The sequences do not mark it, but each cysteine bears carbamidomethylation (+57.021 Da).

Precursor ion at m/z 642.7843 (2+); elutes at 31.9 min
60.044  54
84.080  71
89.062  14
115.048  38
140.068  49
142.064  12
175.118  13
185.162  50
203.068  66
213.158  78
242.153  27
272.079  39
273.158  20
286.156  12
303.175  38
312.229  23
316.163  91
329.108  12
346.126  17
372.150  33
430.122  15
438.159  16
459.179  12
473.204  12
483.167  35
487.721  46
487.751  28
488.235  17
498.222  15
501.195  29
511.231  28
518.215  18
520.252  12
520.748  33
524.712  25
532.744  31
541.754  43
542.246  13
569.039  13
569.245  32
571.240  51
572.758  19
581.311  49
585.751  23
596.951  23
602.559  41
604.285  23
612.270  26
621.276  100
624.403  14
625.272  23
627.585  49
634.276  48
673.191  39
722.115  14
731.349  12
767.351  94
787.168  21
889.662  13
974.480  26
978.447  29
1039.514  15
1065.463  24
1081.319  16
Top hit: SDSGK[Carbamyl]YDWQR
Probability correct: 0.90
Mods: carbamylation on K5
Chemical formula: C54H77N17O20
Error: +0.8 ppm
Matched intensity: 31%
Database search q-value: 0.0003
Protein match: Cytochrome B (petA, I3R7V4)
Organism: Haloferax mediterranei
Residues the ladder does not order: S1-D2, S3-K5, D7-W8
What each peak is: 60.044 = a1, 175.118 = y1, 203.068 = b2, 286.156 = y2-17, 303.175 = y2, 316.163 = internal SGK[Carbamyl], 329.108 = b4-18, 501.195 = b5-17, 518.215 = b5, 532.744 = y8-18^2, 541.754 = y8^2, 604.285 = y4, 634.276 = precursor-17^2, 767.351 = y5, 978.447 = y7-17, 1065.463 = y8-17

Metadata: Source organism: Haloferax mediterranei ATCC 33500. Experimental condition: strain: R-4 (ATCC 33500); material: membrane fraction (detergent micelles); genotype: wild type; treatment: anaerobic with 50 mM nitrate (denitrifying); time: 6 days anaerobic incubation; medium: 20% salt water with 0.5% yeast extract; extract: Triton X-100 solubilised membrane proteins; method: reversed-phase peptide LC, positive ESI QTOF, Auto MS/MS. Protein cleavage by trypsin. The method of fragmentation was CID.